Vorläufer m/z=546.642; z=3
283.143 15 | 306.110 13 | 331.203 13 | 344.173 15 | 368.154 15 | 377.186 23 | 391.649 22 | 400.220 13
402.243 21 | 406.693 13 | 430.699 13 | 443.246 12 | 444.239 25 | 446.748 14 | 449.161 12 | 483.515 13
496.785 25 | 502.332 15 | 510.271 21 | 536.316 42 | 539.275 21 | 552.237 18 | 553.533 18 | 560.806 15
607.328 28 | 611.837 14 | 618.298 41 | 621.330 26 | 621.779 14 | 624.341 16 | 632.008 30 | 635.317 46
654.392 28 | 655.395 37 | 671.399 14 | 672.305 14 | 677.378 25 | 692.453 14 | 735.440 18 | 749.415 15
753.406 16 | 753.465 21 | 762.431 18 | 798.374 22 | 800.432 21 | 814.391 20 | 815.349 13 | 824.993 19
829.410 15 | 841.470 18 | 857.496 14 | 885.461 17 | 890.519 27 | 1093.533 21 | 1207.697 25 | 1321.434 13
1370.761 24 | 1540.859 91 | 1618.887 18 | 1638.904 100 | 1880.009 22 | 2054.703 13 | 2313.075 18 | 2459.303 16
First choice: PGLYGFLHVIVHSAK, probability 99%
PTMs: none | Matched intensity: 20% | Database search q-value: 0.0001 | Source protein: Active breakpoint cluster region-related protein (Abr, Q5SSL4) | Position in protein: 500-514 | Observed mass: 1636.904 Da
Assignments: 654.392 -> y6, 753.465 -> y7, 890.519 -> y8, 1207.697 -> y11, 1370.761 -> y12, 1540.859 -> y14, 635.317 -> b6, 885.461 -> b8

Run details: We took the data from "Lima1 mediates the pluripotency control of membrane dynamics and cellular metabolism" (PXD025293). The sample under study is from Mus musculus. Sample conditions: treatment: proximity-dependent biotinylation of Lima1 interactors; extract: anti-biotin antibody enrichment of biotinylated peptides. Enzyme used for proteolysis: trypsin. Instrument used: timsTOF Pro. These are deconvoluted peaks, so an ion of higher charge, the precursor included, can appear at its 1+ m/z.